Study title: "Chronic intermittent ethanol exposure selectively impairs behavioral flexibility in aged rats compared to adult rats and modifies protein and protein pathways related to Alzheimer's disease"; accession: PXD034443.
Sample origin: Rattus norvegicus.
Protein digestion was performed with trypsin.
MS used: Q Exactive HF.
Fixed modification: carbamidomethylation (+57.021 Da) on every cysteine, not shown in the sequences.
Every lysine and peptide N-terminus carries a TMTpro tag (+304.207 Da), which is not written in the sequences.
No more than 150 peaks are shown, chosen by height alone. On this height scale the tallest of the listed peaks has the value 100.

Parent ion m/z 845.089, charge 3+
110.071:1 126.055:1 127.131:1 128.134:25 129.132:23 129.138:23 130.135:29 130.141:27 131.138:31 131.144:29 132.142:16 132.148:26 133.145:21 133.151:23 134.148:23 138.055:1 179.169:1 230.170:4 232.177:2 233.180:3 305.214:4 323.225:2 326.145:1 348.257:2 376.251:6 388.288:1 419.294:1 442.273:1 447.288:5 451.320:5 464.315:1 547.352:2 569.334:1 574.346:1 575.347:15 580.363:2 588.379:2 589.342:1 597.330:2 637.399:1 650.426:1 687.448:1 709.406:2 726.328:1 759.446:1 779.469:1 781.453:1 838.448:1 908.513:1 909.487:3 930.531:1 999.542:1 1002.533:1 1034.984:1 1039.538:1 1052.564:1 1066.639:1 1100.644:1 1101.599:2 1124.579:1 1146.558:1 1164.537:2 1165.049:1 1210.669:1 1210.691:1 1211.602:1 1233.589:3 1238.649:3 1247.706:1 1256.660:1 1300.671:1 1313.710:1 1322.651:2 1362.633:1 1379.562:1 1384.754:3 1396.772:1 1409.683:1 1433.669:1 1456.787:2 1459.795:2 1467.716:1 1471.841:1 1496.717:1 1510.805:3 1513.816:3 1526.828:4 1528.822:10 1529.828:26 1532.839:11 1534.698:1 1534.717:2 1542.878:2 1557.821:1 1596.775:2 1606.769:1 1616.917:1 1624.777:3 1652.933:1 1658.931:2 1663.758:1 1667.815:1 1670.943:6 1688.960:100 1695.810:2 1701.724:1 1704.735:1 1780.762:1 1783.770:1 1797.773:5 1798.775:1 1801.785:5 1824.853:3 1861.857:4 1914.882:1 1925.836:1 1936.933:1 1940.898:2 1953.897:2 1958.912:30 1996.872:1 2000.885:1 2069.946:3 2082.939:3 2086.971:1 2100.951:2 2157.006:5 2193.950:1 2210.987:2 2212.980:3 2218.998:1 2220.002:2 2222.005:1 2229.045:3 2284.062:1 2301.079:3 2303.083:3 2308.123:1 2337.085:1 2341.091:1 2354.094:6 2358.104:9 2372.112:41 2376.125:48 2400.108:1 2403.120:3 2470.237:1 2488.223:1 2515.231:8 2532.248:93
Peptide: AAQPPTETAESSQAEEEK, carrying a sodium ion in place of a proton (+21.982 Da) at an undetermined site (prob. 90%)
Protein match: Neuromodulin (Gap43, P07936)
Position in protein: 181-198
Organism: Rattus norvegicus
Observed mass: 2532.245 Da
Explained peaks:
- reporter ion, 127.131
- reporter ion, 128.134
- reporter ion, 129.132
- reporter ion, 129.138
- reporter ion, 130.135
- reporter ion, 130.141
- reporter ion, 131.138
- reporter ion, 131.144
- reporter ion, 132.142
- reporter ion, 132.148
- reporter ion, 133.145
- reporter ion, 133.151
- reporter ion, 134.148
- whole tag, 305.214
- a(1), 348.257
- b(1), 376.251
- a(2), 419.294
- b(2), 447.288
- y(1), 451.320
- a(3), 547.352
- b(3), 575.347
- y(2), 580.363
- y(3), 709.406
- y(4), 838.448
- y(5), 909.487
- b(7), 999.542
- y(16)-18(2+), 1034.984
- y(7), 1124.579
- y(8), 1211.602
- b(10), 1322.651
- y(9), 1362.633
- b(11), 1409.683
- y(10), 1433.669
- b(12), 1496.717
- y(11), 1534.717
- a(13), 1596.775
- b(13)-18, 1606.769
- b(13), 1624.777
- y(12), 1663.758
- a(14), 1667.815
- b(14), 1695.810
- b(15), 1824.853
- y(14), 1861.857
- y(15)-18, 1940.898
- b(16), 1953.897
- y(15), 1958.912
- y(16)-17, 2069.946
- b(17), 2082.939
- y(16), 2086.971